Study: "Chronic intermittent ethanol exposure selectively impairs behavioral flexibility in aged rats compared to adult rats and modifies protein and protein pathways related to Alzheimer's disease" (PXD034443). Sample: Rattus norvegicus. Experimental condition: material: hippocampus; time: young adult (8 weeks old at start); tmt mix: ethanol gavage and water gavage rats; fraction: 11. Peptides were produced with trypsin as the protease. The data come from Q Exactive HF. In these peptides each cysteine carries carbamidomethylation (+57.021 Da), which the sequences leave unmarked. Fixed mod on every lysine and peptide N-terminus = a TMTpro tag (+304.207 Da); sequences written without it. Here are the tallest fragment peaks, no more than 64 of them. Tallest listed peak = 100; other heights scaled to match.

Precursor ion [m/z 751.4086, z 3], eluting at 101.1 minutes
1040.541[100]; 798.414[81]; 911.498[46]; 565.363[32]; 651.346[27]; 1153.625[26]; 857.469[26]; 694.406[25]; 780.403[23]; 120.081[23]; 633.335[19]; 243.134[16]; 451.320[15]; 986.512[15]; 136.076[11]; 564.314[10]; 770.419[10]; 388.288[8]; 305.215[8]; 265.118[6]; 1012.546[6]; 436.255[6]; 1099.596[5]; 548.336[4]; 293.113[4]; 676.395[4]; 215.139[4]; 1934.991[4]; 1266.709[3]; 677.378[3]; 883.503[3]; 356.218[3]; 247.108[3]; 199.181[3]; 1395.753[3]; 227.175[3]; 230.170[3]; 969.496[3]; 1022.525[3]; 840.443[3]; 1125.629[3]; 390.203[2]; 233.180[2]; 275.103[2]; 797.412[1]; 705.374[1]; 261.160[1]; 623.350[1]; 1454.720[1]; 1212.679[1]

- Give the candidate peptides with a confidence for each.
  {"MQSFLELLEYENK": "99%"}

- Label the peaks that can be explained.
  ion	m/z
imm F	120.081
imm Y	136.076
internal-LL-CO	199.181
internal-LE-CO	215.139
internal-LL	227.175
internal-LE	243.134
internal-FL	261.160
internal-EY-CO	265.118
internal-EY-H2O	275.103
internal-EY	293.113
whole tag	305.215
internal-LEL	356.218
internal-FLE	390.203
b1	436.255
y1	451.320
y2-NH3	548.336
b2	564.314
y2	565.363
a3	623.350
b3-H2O	633.335
b3	651.346
y3-H2O	676.395
y3-NH3	677.378
y3	694.406
a4	770.419
b4-H2O	780.403
b4	798.414
y4-NH3	840.443
y4	857.469
a5	883.503
b5	911.498
y5	986.512
a6	1012.546
b6-H2O	1022.525
b6	1040.541
y6	1099.596
a7	1125.629
b7	1153.625
y7	1212.679
b8	1266.709
b9	1395.753

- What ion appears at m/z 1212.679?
  The ion at m/z 1212.679 is y7, corresponding to the last 7 residues (LLEYENK), charge 1+.

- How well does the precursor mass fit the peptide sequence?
  The expected m/z is 751.4091, making the error -0.7 ppm.

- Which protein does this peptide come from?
  Protein-serine/threonine kinase (Pdk3, A6IPZ9), residues 85 to 97.